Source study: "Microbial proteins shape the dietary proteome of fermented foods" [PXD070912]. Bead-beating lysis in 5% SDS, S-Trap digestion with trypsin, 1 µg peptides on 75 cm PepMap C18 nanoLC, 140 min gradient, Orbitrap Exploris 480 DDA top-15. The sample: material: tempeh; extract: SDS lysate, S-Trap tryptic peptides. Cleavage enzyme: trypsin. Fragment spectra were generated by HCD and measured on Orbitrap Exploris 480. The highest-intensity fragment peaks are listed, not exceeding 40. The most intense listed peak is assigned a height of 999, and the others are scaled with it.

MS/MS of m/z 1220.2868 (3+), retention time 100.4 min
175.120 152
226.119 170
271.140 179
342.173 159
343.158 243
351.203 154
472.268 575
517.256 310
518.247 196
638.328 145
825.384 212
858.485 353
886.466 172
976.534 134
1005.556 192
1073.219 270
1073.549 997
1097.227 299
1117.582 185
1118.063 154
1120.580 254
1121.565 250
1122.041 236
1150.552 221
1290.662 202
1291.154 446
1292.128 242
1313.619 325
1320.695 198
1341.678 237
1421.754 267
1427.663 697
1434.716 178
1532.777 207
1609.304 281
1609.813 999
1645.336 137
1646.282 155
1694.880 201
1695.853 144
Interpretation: VNGVAPGPVWTPIQPASKPAEMIQNLGC(cam)EVPMN(deam)R
Chance of being right: 0.65
Competing matches: VNGVAPGPVWTPIQPASKPAEMIQN(deam)LGC(cam)EVPMNR (0.10); something unlisted (0.25)
Observed mass: 3657.839 Da
Annotated peaks (first sequence):
ion	m/z
y1	175.120
b3	271.140
y4	518.247
y20(2+)	1122.041
y23(2+)	1291.154
y24(2+)	1341.678
y25(2+)	1434.716
y27(2+)	1532.777
y29(2+)	1609.813
y30(2+)	1645.336
y31(2+)	1694.880